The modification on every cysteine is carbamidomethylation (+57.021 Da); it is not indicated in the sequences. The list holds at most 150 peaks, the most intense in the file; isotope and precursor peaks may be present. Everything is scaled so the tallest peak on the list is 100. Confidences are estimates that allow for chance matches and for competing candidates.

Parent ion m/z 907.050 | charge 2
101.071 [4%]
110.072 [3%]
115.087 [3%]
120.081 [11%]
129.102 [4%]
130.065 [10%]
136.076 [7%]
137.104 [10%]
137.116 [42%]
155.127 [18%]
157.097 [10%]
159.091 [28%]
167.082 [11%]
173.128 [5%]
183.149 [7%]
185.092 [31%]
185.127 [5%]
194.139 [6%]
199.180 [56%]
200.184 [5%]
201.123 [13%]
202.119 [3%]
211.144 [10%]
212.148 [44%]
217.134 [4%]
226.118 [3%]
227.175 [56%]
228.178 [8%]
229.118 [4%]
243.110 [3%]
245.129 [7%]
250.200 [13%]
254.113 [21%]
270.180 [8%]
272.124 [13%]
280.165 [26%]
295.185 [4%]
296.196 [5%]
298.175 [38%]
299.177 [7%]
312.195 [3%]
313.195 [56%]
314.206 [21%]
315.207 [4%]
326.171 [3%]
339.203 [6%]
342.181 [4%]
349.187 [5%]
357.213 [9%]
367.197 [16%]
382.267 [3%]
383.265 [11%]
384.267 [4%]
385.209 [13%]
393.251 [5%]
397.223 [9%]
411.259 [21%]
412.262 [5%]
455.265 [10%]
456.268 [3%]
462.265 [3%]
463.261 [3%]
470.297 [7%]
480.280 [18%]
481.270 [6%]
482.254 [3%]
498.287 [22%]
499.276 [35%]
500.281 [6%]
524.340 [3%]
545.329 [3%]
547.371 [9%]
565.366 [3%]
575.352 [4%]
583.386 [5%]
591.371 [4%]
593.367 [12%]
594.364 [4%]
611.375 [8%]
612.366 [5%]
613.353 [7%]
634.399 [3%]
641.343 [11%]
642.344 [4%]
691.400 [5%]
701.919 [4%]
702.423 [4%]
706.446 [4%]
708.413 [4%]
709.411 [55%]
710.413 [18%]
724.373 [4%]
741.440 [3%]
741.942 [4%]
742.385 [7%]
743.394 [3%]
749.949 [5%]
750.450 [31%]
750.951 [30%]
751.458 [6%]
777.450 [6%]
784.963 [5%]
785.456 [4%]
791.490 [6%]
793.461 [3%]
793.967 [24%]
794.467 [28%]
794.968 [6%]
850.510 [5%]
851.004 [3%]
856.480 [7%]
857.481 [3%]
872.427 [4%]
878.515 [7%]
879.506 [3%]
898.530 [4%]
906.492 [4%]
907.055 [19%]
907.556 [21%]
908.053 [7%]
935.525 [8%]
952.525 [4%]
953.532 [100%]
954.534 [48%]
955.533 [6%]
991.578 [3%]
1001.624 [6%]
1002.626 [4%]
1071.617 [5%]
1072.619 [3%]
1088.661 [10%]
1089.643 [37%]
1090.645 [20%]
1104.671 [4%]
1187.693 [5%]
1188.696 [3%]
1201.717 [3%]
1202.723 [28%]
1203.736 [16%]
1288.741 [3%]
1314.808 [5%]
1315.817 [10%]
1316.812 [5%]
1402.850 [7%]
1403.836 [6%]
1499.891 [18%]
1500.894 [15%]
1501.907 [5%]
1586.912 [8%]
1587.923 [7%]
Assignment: LLSPSILK[Label:13C(6)15N(2)]PFPLWTGK[Label:13C(6)15N(2)], firm, 99%
PTMs: a heavy SILAC label on K8 and a heavy SILAC label on K16
Chemical formula: C77[13C]12H141N15[15N]4O20
Monoisotopic mass: 1812.0884 Da
Bonds covered: 15 of 15
Taxon: Homo sapiens
Peak assignments: 120.081 is F immonium, 137.116 is y1-H2O, 155.127 is y1, 157.097 is internal SP-CO, 159.091 is W immonium, 167.082 is internal SP-H2O, 173.128 is internal LS-CO, 183.149 is internal PL-CO, 185.092 is internal SP, 194.139 is y2-H2O, 199.180 is a2, 200.184 is a2 isotope, 201.123 is internal LS, 211.144 is internal PL, 212.148 is y2, 217.134 is internal PF-CO, 227.175 is b2, 228.178 is b2 isotope, 245.129 is internal PF, 250.200 is internal LK[Label:13C(6)15N(2)], 254.113 is internal SPS-H2O, 272.124 is internal SPS, 280.165 is internal LSP-H2O, 295.185 is y3-H2O, 296.196 is b3-H2O, 298.175 is internal LSP, 299.177 is internal LSP isotope, 313.195 is y3, 314.206 is b3, 315.207 is b3 isotope, 342.181 is internal PFP, 383.265 is a4, 384.267 is a4 isotope, 385.209 is internal LSPS, 393.251 is b4-H2O, 397.223 is internal PLW, 411.259 is b4, 412.262 is b4 isotope, 455.265 is internal PFPL, 456.268 is internal PFPL isotope, 470.297 is a5, 480.280 is b5-H2O, 481.270 is y4-H2O, 482.254 is y4-NH3, 498.287 is b5, 499.276 is y4, 500.281 is y4 isotope, 545.329 is y9^2, 547.371 is internal PSILK[Label:13C(6)15N(2)], 593.367 is b6-H2O, 611.375 is b6, 612.366 is y5, 641.343 is internal PFPLW, 642.344 is internal PFPLW isotope, 691.400 is y6-H2O, 701.919 is y12^2, 702.423 is y12^2 isotope, 706.446 is b7-H2O, 709.411 is y6, 710.413 is y6 isotope, 741.440 is y13-H2O^2, 741.942 is b13-H2O^2, 750.450 is y13^2, 750.951 is y13^2 isotope, 751.458 is y13^2 2nd isotope, 784.963 is y14-H2O^2, 793.967 is y14^2, 794.467 is y14^2 isotope, 794.968 is y14^2 2nd isotope, 850.510 is y15^2, 851.004 is y15^2 isotope, 856.480 is y7, 857.481 is y7 isotope, 898.530 is p-NH3^2, 907.055 is p^2, 907.556 is p^2 isotope, 908.053 is p^2 2nd isotope, 935.525 is y8-H2O, 953.532 is y8, 954.534 is y8 isotope, 955.533 is y8 2nd isotope, 1089.643 is y9, 1090.645 is y9 isotope, 1202.723 is y10, 1203.736 is y10 isotope, 1315.817 is y11, 1316.812 is y11 isotope, 1402.850 is y12, 1499.891 is y13, 1500.894 is y13 isotope, 1501.907 is y13 2nd isotope, 1586.912 is y14, 1587.923 is y14 isotope

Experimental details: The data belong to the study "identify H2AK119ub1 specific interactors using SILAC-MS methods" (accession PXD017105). Species: Homo sapiens. SILAC-labelled 293T nuclear extract; pull-down with biotinylated H2A or H2AK119ub1 mononucleosomes on streptavidin beads; light and heavy eluates combined, in-gel digested; nano-LC-MS/MS on Easy nLC 1000 with Q Exactive. The sample: strain: HEK293T; material: nuclear extract pull-down; extract: mononucleosome pull-down, in-gel digest; bait: H2AK119ub1 mononucleosome and unmodified H2A mononucleosome mixed. The digest was prepared with trypsin. The instrument in this experiment was Q Exactive; ions were fragmented by HCD.